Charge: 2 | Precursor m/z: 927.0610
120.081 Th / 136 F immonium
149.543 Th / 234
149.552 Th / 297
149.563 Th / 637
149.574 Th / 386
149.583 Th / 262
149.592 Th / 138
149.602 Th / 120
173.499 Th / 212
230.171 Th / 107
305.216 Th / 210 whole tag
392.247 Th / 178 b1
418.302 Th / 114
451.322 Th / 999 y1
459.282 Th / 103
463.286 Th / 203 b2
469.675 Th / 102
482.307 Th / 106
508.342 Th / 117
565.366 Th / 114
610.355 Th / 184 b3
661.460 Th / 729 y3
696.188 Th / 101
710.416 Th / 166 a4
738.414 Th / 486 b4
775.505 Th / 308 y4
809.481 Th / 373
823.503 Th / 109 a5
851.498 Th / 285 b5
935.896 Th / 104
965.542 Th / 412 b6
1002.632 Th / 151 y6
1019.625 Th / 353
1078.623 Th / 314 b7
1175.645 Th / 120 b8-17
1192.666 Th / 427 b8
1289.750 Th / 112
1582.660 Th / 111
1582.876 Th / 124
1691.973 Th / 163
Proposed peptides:
* (tmtpro)-SAFQINLNPLK(tmtpro) - 0.99
Monoisotopic mass: 1852.1068 Da
Share of listed intensity explained: 55%
Bonds covered: 9 of 10

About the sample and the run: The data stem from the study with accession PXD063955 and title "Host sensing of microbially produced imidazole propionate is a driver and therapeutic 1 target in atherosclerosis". Sampled organism(s): Mus musculus. Proteins were subjected to digestion with trypsin. These are HCD spectra acquired on Orbitrap Fusion.